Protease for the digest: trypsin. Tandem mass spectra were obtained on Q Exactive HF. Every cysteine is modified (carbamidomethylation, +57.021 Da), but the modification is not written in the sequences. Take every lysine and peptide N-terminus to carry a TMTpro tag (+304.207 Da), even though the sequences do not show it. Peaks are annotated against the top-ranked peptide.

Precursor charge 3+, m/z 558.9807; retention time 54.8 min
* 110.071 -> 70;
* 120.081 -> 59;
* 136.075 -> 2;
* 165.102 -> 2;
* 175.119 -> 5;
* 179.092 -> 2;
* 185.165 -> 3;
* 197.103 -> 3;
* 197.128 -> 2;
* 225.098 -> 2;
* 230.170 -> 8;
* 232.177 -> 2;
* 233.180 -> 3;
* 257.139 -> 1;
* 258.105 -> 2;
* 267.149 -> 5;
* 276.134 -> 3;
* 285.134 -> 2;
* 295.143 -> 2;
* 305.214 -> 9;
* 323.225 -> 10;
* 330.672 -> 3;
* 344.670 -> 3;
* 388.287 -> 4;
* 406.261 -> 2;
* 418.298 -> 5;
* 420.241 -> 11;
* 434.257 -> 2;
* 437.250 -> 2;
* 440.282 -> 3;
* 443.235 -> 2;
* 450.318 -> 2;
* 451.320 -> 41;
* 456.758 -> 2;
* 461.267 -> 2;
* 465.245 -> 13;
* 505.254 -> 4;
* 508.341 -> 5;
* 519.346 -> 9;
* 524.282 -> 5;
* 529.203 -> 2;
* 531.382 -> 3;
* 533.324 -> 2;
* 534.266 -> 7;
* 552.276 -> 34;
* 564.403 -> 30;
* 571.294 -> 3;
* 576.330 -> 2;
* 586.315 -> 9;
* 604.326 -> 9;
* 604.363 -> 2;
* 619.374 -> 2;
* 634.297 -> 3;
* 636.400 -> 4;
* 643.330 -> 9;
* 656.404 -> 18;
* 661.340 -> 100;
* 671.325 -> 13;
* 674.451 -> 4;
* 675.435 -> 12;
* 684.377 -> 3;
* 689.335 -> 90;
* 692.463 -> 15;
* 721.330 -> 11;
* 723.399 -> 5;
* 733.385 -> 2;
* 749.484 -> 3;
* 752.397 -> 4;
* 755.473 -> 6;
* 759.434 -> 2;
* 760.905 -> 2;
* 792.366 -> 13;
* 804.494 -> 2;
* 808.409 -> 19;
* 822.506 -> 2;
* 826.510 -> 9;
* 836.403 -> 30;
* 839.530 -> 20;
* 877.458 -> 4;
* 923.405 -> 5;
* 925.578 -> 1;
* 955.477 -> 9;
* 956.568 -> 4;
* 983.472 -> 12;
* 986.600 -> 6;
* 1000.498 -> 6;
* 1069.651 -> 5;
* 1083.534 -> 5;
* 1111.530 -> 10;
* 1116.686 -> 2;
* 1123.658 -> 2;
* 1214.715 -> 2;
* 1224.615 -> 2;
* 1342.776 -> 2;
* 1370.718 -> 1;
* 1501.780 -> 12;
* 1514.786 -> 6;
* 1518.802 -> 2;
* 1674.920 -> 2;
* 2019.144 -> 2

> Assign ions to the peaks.
451.32 y1
564.40 y2
692.46 y3
839.53 y4
986.60 y5
1123.66 y6
465.25 b1
552.28 b2
689.34 b3
836.40 b4
983.47 b5
1111.53 b6
1224.62 b7
674.45 y3-H2O
675.44 y3-NH3
822.51 y4-NH3
534.27 b2-H2O
671.33 b3-H2O
437.25 a1
524.28 a2
661.34 a3
808.41 a4
955.48 a5
1083.53 a6
1674.92 precursor
197.10 internal-SH-CO
225.10 internal-SH
257.14 internal-HF-CO
267.15 internal-FF-CO
276.13 internal-FQ
285.13 internal-HF
295.14 internal-FF
110.07 imm(H)
120.08 imm(F)
305.21 tag ion

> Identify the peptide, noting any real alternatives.
CSHFFQLK (confidence 0.99)

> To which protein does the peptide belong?
C-Jun-amino-terminal kinase-interacting protein 1 (Mapk8ip1, Q9R237), residues 632 to 639 (other genes whose proteins hold it: 1).

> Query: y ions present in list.
y1, y2, y3, y4, y5 and y6.

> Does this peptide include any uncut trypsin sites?
Missed sites: 0.